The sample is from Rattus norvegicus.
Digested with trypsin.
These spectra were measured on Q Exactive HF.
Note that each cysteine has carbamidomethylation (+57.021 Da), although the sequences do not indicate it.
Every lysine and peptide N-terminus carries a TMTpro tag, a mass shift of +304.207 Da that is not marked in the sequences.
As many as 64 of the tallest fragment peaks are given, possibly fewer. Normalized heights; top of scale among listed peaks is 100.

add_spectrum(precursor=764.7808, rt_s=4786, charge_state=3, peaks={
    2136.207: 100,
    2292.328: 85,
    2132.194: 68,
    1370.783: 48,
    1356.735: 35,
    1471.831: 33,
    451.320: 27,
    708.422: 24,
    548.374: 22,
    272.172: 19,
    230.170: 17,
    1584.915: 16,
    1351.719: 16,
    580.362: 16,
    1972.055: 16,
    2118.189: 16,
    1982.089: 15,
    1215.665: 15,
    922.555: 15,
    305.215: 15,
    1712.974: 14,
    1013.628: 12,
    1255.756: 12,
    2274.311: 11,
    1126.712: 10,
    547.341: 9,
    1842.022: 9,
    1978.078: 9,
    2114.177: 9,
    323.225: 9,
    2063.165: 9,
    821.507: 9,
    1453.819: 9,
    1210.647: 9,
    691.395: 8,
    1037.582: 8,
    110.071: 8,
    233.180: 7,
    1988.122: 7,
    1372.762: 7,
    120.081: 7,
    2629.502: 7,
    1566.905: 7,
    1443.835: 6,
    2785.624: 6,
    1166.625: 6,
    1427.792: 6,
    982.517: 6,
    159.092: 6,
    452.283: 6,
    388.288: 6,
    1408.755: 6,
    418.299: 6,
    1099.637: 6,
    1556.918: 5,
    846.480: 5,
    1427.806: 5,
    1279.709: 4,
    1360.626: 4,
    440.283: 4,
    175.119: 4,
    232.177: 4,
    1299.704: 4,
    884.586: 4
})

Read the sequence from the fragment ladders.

Precursor at m/z 764.7808 and 3+, hence neutral mass 2291.321 Da.

y ions, from the C-terminus, starting at water plus a proton (19.018):
y1 451.320: +432.302 = K(+304.21)
y2 580.362: +129.042 = E
y3 708.422: +128.060 = Q
y4 821.507: +113.085 = L/I
y5 922.555: +101.048 = T
y6 1037.582: +115.027 = D
y7 1166.625: +129.043 = E
y8 1279.709: +113.084 = L/I
y9 1408.755: +129.046 = E
Step from the last y ion to MH+: 883.57 = perhaps F + K(+304.21), after taking off the terminal +304.21 (order unknown)

b ions read from the N-terminal end; the starting point is a proton (1.007):
b1 452.283: +451.276 = F with the terminal +304.21
b2 884.586: +432.303 = K(+304.21)
b3 1013.628: +129.042 = E
b4 1126.712: +113.084 = L/I
b5 1255.756: +129.044 = E
b6 1370.783: +115.027 = D
b7 1471.831: +101.048 = T
b8 1584.915: +113.084 = L/I
b9 1712.974: +128.059 = Q
b10 1842.022: +129.048 = E
How far from the last b ion to MH+ minus water? 432.30 = K(+304.21)

We match the spectrum to FKELEDTIQEK, calculated mass 2291.319 Da. Caveat: nothing in these steps tells L from I.

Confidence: very high, 99%
Peaks accounted for: imm F at 120.081, whole tag at 305.215, y1 at 451.320, b1 at 452.283, y2 at 580.362, y3-17 at 691.395, y3 at 708.422, y4 at 821.507, b2 at 884.586, y5 at 922.555, b3 at 1013.628, y6 at 1037.582, b4 at 1126.712, y7 at 1166.625, b5 at 1255.756, y8 at 1279.709, b6 at 1370.783, y9 at 1408.755, a7 at 1443.835, b7-18 at 1453.819, b7 at 1471.831, a8 at 1556.918, b8-18 at 1566.905, b8 at 1584.915, b9 at 1712.974, b10 at 1842.022, parent at 2292.328